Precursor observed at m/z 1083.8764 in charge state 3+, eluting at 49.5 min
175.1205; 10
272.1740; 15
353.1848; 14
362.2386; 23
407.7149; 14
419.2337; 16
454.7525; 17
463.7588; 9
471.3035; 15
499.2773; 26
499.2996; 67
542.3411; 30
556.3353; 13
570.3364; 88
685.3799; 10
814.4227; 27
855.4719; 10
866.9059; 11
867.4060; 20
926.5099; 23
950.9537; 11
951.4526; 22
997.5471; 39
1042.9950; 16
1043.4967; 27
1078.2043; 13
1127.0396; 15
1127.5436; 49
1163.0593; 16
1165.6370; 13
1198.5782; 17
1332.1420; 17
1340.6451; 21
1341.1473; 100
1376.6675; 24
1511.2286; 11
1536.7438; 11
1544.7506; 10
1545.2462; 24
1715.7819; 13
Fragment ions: y1 175.1205, y2 272.1740, internal PAPS 353.1848, b1 362.2386, y6^2+ 407.7149, b6-18^2+ 419.2337, b7-18^2+ 454.7525, b7^2+ 463.7588, a2 471.3035, b8^2+ 499.2773, b2 499.2996, a3 542.3411, y4 556.3353, b3 570.3364, y5 685.3799, y6 814.4227, b6 855.4719, y15^2+ 866.9059, y15^2+ isotope 867.4060, b7 926.5099, y17^2+ 950.9537, y17^2+ isotope 951.4526, b8 997.5471, y19^2+ 1042.9950, y19^2+ isotope 1043.4967, precursor-17^3+ 1078.2043, y21^2+ 1127.0396, b10 1165.6370, y26-17^2+ 1332.1420, y26^2+ 1340.6451, y15-17 1715.7819
Putative peptide: [+304.2071]-GHAPSTAAPAPSPAPMSSSVQSDEERQPR [near certain, 99%]
Modifications: a TMTpro tag on the N-terminus; Theoretical neutral mass: 3248.5805 Da; Explained intensity: 72%; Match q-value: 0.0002; Protein: Transmembrane protein 163 (Tmem163, Q8C996); Species: Mus musculus; Observed mass: 3248.607 Da; Residues the ladder does not order: P4-T6, P9-A10, P11-S12, P13-A14, P15-D23, R26-Q27

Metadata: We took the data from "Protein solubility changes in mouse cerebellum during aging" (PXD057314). Species sampled: Mus musculus. Sample details: run type: fraction series; material: cerebellum; fraction: 42. Proteolysis: trypsin. Measured on Orbitrap Exploris 480 (HCD).